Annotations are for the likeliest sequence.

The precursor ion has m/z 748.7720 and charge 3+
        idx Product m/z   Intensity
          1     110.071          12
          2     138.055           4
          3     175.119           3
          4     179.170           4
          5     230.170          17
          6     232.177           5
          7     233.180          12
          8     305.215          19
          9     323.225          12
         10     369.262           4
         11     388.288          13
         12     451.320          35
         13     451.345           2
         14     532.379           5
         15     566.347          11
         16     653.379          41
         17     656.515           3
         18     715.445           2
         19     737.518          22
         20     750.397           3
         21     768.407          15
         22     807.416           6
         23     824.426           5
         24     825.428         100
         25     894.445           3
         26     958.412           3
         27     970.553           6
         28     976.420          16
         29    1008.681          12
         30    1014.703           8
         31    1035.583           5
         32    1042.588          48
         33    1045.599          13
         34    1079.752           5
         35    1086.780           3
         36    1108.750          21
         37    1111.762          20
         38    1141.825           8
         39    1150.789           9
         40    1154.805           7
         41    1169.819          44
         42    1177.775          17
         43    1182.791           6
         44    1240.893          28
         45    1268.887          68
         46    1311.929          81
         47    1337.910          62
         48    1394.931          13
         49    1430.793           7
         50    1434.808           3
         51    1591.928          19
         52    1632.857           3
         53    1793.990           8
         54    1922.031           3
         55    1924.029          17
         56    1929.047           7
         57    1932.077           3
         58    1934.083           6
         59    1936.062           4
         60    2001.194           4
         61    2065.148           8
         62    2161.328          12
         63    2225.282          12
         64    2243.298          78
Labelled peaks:
451.320	y1
566.347	y2
653.379	y3
768.407	y4
825.428	y5
976.420	y6
737.518	b1
369.262	b1^2
1169.819	b2
1268.887	b3
1591.928	b6
1793.990	b8
750.397	y4-18
807.416	y5-18
958.412	y6-18
1141.825	a2
1240.893	a3
532.379	internal K(tmtpro)V
305.215	intact tag
Candidates:
1. (tmtpro)-K(tmtpro)K(tmtpro)VC(triox)GDSDK(tmtpro), probability 90%
Mods: a TMTpro tag on the N-terminus, a TMTpro tag on K1, a TMTpro tag on K2, trioxidation on C4 and a TMTpro tag on K9
Molecular formula: C71[13C]28H170N16[15N]8O30S
Monoisotopic mass: 2243.2938 Da
Mass error: +0.2 ppm
Intensity explained: 43%
Backbone bonds with an ion: 8 of 8
From protein: T-complex protein 1 subunit zeta (Cct6a, F7ELS2)
Residues the ladder does not order: none

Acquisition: The biological source of the sample is Rattus norvegicus. Sample conditions: material: hippocampus; time: young adult (8 weeks old at start); tmt mix: ethanol gavage and water gavage rats; fraction: 11. Digestion protease: trypsin. Data were collected on Q Exactive HF.